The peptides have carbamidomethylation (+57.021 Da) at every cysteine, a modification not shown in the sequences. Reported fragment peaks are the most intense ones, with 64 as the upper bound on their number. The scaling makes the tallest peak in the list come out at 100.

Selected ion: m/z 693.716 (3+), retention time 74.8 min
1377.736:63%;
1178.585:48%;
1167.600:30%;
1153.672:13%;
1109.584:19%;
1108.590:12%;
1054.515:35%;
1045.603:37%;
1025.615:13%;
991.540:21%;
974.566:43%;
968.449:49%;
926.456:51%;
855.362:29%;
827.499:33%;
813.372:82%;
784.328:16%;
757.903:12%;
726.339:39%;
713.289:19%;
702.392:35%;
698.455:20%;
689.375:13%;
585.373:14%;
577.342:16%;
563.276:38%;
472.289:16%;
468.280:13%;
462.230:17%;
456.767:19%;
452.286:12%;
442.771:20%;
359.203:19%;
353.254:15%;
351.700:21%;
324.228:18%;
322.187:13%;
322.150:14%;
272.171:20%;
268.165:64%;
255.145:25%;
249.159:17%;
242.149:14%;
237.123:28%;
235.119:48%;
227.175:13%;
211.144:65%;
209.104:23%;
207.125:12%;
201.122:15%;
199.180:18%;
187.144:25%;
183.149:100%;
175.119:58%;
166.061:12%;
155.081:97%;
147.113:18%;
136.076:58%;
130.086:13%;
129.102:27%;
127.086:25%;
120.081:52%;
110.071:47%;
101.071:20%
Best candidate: PGLLSPHPLLQLSYTATDR
P(correct): 0.99
Formula: C94H151N25O28
Monoisotopic mass: 2078.1160 Da
Intensity explained: 64%
Bonds covered: 14 of 18
Source protein: Fatty acid synthase (FASN, P49327)
Organism: Homo sapiens
Measured neutral mass: 2078.126 Da
Cleavage: one end was not made by the enzyme
Identified fragments: 183.149 -> int. PL-CO, 155.081 -> b2, 813.372 -> y7, 211.144 -> int. PL, 268.165 -> b3, 1377.736 -> y12, 175.119 -> y1, 136.076 -> Y immonium, 926.456 -> y8, 235.119 -> int. PH, 110.071 -> H immonium, 726.339 -> y6, 563.276 -> y5, 1054.515 -> y9, 702.392 -> b7, 1167.600 -> y10, 127.086 -> a2, 351.700 -> b7(2+), 991.540 -> y18(2+), 101.071 -> Q immonium, 456.767 -> b9(2+), 199.180 -> int. LL-CO, 324.228 -> int. PLL, 462.230 -> y4, 577.342 -> b11(2+), 201.122 -> int. LS, 242.149 -> int. LQ, 322.150 -> int. SPH, 689.375 -> y12(2+), 468.280 -> b5, 1025.615 -> b10, 227.175 -> int. LL, 1153.672 -> b11, 452.286 -> int. PLLQ, 207.125 -> int. PH-CO, 757.903 -> y13(2+)

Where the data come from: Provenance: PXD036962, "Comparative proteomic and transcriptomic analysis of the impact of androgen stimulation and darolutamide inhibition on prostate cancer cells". Sample organism: Homo sapiens. The proteins had been digested by trypsin. These are HCD spectra acquired on Q Exactive Plus.